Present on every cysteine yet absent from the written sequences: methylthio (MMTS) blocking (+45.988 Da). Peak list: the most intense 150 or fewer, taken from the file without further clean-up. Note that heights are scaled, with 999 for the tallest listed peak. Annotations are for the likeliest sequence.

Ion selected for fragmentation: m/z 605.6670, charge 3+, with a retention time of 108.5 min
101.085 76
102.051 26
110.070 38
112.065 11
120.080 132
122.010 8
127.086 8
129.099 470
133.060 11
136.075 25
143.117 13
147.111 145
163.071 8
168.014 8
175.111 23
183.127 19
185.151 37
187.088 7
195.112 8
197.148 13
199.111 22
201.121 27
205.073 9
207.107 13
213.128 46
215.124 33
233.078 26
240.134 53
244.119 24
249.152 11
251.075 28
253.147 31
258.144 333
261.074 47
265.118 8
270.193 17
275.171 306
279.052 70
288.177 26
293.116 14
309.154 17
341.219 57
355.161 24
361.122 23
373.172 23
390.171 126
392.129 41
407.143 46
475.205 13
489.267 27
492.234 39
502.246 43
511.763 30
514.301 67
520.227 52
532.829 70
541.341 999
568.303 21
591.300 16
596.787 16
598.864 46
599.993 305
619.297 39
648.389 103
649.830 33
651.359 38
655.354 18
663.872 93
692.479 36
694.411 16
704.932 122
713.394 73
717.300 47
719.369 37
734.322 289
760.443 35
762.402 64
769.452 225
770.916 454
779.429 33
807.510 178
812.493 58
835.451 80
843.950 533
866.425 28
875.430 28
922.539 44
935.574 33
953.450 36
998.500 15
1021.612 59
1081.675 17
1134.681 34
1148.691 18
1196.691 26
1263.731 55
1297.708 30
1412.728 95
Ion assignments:
147.111 → y(1) +K
275.171 → y(2) +Q
489.267 → y(4) +VD
812.493 → y(7) +PLL
1081.675 → y(9) +IR
541.341 → y(9)++
1196.691 → y(10) +D
648.389 → y(11)++ +V
704.932 → y(12)++ +I
769.452 → y(13)++ +E
843.950 → y(14)++ +C
407.143 → b(3) +KCE
520.227 → b(4) +I
619.297 → b(5) +V
734.322 → b(6) +D
663.872 → b(11)++
770.916 → b(13)++ +VD
258.144 → y(2)-NH3
373.172 → y(3)-NH3
187.088 → y(3)-NH3++
532.829 → y(9)-NH3++
760.443 → y(13)-H2O++
261.074 → b(2)-NH3
717.300 → b(6)-NH3
655.354 → b(11)-NH3++
762.402 → b(13)-NH3++
492.234 → a(4)
591.300 → a(5)
599.993 → parent-NH3+++
270.193 → int. IR
392.129 → int. CEI
Proposed peptide: KCEIVDIRPLLVDQK
Confidence: firm, 99%
Next best: none close
Modified residues: only the fixed ones | Calculated monoisotopic mass: 1813.9794 Da | Error: -0.1 ppm | Bond coverage: 10 of 14 | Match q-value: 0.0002 | Order not shown by the fragments: I7-R8, P9-L11, V12-D13

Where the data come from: Material from Heligmosomoides polygyrus bakeri was analysed. The enzyme used for digestion was trypsin. Acquired on LTQ Orbitrap Elite.